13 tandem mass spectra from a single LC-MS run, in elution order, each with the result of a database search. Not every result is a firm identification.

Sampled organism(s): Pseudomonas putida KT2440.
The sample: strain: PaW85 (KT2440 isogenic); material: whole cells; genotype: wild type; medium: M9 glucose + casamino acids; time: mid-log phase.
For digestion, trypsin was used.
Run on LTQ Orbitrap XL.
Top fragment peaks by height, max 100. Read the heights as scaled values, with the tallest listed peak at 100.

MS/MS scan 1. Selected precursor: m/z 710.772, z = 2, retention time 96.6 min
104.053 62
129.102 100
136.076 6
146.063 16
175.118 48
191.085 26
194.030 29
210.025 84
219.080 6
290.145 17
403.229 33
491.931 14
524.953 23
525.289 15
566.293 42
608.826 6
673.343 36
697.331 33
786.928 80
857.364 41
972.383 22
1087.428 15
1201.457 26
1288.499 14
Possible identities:
* MSNDDC(cam)MYLDR with an M+1 precursor, probability 0.99
Modifications: carbamidomethylation on C6
Order not shown by the fragments: none
Fragment assignments: 104.053 -> M immonium | 136.076 -> Y immonium | 175.118 -> y1 | 191.085 -> a2 | 219.080 -> b2 | 290.145 -> y2 | 403.229 -> y3 | 566.293 -> y4 | 697.331 -> y5 | 857.364 -> y6 | 972.383 -> y7 | 1087.428 -> y8 | 1201.457 -> y9 | 1288.499 -> y10

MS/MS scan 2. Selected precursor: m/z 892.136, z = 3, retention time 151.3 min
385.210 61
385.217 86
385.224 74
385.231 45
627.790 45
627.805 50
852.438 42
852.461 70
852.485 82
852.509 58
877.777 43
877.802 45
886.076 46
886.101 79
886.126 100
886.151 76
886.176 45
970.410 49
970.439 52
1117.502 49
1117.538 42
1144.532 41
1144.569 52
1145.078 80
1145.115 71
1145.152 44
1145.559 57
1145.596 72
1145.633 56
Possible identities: unknown

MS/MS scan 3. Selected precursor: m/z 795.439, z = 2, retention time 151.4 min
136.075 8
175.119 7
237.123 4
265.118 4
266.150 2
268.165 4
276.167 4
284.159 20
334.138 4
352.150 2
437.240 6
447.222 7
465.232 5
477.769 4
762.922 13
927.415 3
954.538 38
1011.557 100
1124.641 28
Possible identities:
* LSTYLGPEQVNLVR with an M+1 precursor, probability 0.90
Modifications: none
Order not shown by the fragments: L1-Y4, P7-V13
Fragment assignments: 136.075 -> Y immonium | 175.119 -> y1 | 237.123 -> internal TY-CO | 265.118 -> internal TY | 268.165 -> internal LGP | 284.159 -> b3-H2O | 334.138 -> internal STY-H2O | 352.150 -> internal STY | 437.240 -> a4 | 447.222 -> b4-H2O | 465.232 -> b4 | 477.769 -> y8++ | 954.538 -> y8 | 1011.557 -> y9 | 1124.641 -> y10

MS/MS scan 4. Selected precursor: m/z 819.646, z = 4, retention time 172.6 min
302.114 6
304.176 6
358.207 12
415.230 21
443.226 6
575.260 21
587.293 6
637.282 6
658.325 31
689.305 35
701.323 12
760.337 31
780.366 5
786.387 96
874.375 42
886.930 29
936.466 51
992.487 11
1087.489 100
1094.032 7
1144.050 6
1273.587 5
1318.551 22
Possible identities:
* FRPDAAQWDWQVNVIKSDELNANC(cam)GPGGK with an M+3 precursor, probability 0.98
Modifications: carbamidomethylation on C24
Order not shown by the fragments: F1-R2, P3-A5, W8-D9, N13-V14, I15-K16, S17-L20, P26-K29
Fragment assignments: 302.114 -> internal WD | 304.176 -> b2 | 358.207 -> y4 | 415.230 -> y5 | 575.260 -> y6 | 587.293 -> b5 | 637.282 -> b10++ | 658.325 -> b6 | 689.305 -> y7 | 701.323 -> b11++ | 760.337 -> y8 | 780.366 -> y15++ | 786.387 -> b7 | 874.375 -> y9 | 886.930 -> y17++ | 936.466 -> y18++ | 1087.489 -> b9 | 1273.587 -> b10 | 1318.551 -> y13

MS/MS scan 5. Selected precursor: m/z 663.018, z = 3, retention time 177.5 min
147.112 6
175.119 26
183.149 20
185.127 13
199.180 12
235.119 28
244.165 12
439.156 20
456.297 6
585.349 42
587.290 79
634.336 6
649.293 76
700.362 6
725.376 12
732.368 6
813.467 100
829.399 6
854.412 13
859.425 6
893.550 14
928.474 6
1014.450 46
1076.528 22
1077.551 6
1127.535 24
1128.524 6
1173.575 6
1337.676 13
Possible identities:
* RAIMLIDPPFEQADELK with an M+1 precursor, probability 0.90
Modifications: none
Order not shown by the fragments: R1-L5, I6-D7, P9-L16
Fragment assignments: 147.112 -> y1 | 585.349 -> b5 | 587.290 -> y10++ | 813.467 -> b7 | 1076.528 -> y9 | 1173.575 -> y10

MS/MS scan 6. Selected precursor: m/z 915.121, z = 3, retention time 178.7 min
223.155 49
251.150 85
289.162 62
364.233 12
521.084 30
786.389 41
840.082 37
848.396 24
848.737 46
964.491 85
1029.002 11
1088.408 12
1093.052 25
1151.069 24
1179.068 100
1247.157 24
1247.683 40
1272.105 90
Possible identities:
* VVWGDEQGC(cam)EQLRQGLLAQVADNR with an M+2 precursor, probability 0.60
Fragment assignments: 289.162 -> y2 | 964.491 -> y17++ | 1093.052 -> y19++ | 1179.068 -> y21++ | 1272.105 -> y22++

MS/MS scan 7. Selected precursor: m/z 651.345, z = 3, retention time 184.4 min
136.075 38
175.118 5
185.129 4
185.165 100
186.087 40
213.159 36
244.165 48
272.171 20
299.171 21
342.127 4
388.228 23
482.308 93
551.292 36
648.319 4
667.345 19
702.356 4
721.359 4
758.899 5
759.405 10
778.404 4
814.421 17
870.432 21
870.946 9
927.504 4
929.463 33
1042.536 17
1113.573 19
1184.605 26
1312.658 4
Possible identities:
* VLGQLEQAADLFSHAQPK, probability 0.99
Modifications: none
Order not shown by the fragments: V1-L2, G3-L5, S13-Q16, P17-K18
Fragment assignments: 185.165 -> a2 | 186.087 -> internal GQ | 213.159 -> b2 | 244.165 -> y2 | 299.171 -> internal LGQ | 648.319 -> y12-NH3++ | 667.345 -> y6 | 721.359 -> y13++ | 814.421 -> y7 | 870.432 -> y16++ | 927.504 -> y8 | 1042.536 -> y9 | 1113.573 -> y10 | 1184.605 -> y11 | 1312.658 -> y12

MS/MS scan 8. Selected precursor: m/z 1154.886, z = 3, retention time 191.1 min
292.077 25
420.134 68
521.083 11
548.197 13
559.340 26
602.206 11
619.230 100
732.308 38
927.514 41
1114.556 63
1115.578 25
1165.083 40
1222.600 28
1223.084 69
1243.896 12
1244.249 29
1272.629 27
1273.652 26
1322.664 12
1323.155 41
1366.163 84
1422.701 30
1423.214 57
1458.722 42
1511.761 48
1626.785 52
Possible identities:
* C(cam)MQQALSTVDTPIDYLN(deam)THGTSTPVGDVAEIK, probability 0.85
Modifications: carbamidomethylation on C1 and deamidation on N17
Order not shown by the fragments: C1-M2, T8-V9, P12-L16, T18-H19, G20-T21, S22-T23, P24-D27, V28-K32
Fragment assignments: 292.077 -> b2 | 420.134 -> b3 | 548.197 -> b4 | 559.340 -> y5 | 602.206 -> b5-NH3 | 619.230 -> b5 | 732.308 -> b6 | 927.514 -> y9 | 1114.556 -> y21++ | 1115.578 -> y11 | 1165.083 -> y22++ | 1222.600 -> y23++ | 1273.652 -> y13 | 1322.664 -> y25++ | 1366.163 -> y26++ | 1422.701 -> y27++ | 1423.214 -> y27++ 13C | 1511.761 -> y15 | 1626.785 -> y16

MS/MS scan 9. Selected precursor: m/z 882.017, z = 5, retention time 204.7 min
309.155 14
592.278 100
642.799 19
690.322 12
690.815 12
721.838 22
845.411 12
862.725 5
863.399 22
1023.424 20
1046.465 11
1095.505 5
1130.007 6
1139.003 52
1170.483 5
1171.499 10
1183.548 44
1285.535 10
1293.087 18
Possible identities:
* MPSALDNRPMRFDEWEDVSPQTIFVSATPGPYEAEHAGR with an M+2 precursor, probability 0.60
Fragment assignments: 592.278 -> y11++ | 642.799 -> y12++ | 721.838 -> y14++ | 1095.505 -> b18++ | 1130.007 -> b19-H2O++ | 1139.003 -> b19++ | 1183.548 -> y11 | 1293.087 -> b22-H2O++

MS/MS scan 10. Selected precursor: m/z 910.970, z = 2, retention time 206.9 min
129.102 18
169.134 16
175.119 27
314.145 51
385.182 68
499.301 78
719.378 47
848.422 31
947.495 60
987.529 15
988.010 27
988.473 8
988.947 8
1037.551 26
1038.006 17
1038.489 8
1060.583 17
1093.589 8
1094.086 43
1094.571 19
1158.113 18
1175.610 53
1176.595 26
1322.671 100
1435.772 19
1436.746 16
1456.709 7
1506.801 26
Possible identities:
* NAQALFDIVEGYPQVR with an M+1 precursor, probability 0.99
Modifications: none
Order not shown by the fragments: N1-Q3, G11-Y12, P13-V15
Fragment assignments: 175.119 -> y1 | 314.145 -> b3 | 385.182 -> b4 | 499.301 -> y4 | 719.378 -> y6 | 848.422 -> y7 | 947.495 -> y8 | 1060.583 -> y9 | 1175.610 -> y10 | 1322.671 -> y11 | 1435.772 -> y12 | 1506.801 -> y13

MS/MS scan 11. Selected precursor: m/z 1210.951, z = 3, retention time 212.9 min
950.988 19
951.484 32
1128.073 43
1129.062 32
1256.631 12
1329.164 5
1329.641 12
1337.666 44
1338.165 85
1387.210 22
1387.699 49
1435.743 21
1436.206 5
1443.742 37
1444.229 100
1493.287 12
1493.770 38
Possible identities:
* ATGEGNLVLVYQQPWAPEVRPVQTFDC(cam)AIRVN with an M+3 precursor, probability 0.40
* ATGEGNLVLVYQQ(deam)PWAPEVRPVQTFDC(cam)AIRVN with an M+2 precursor, probability 0.10
* ATGEGNLVLVYQ(deam)QPWAPEVRPVQTFDC(cam)AIRVN with an M+2 precursor, probability 0.05
Fragment assignments (first sequence): 950.988 -> y16++ | 951.484 -> y16++ 13C | 1128.073 -> y19++ | 1329.164 -> y22-NH3++ | 1337.666 -> y22++ | 1338.165 -> y22++ 13C | 1387.210 -> y23++ | 1443.742 -> y24++ | 1493.287 -> y25++

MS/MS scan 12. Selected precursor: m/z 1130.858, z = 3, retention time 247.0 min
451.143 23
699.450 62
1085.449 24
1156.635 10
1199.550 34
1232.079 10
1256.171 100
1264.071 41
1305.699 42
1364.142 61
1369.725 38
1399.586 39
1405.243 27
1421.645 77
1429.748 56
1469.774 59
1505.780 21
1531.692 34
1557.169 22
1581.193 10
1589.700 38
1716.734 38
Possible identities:
* VLDGYDSLMTTNLLHGFLWQNGEAM(ox)NYDR with an M+1 precursor, probability 0.90
Modifications: oxidation on M25
Order not shown by the fragments: V1-D3, G4-Y5, S7-L8, M9-H15, G16-L18, W19-Q20, N21-R29
Fragment assignments: 451.143 -> internal DGYD | 1085.449 -> y9 | 1232.079 -> y21-CH4SO++ | 1264.071 -> y21++ | 1364.142 -> y23++ | 1399.586 -> y11 | 1421.645 -> y24++ | 1531.692 -> y26++ | 1716.734 -> y14

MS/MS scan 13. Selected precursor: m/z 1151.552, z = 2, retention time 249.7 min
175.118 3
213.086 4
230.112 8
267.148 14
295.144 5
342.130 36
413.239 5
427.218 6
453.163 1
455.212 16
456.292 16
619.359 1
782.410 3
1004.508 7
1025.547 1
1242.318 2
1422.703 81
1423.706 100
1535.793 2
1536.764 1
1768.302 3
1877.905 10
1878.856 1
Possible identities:
* FFEPDEIPWDEIYYPAIR with an M+2 precursor, probability 0.90
Modifications: none
Order not shown by the fragments: E3-E6, P8-I12, P15-I17
Fragment assignments: 175.118 -> y1 | 267.148 -> a2 | 295.144 -> b2 | 342.130 -> internal EPD | 455.212 -> internal PDEI | 456.292 -> y4 | 619.359 -> y5 | 782.410 -> y6 | 1422.703 -> y11 | 1423.706 -> y11 13C | 1535.793 -> y12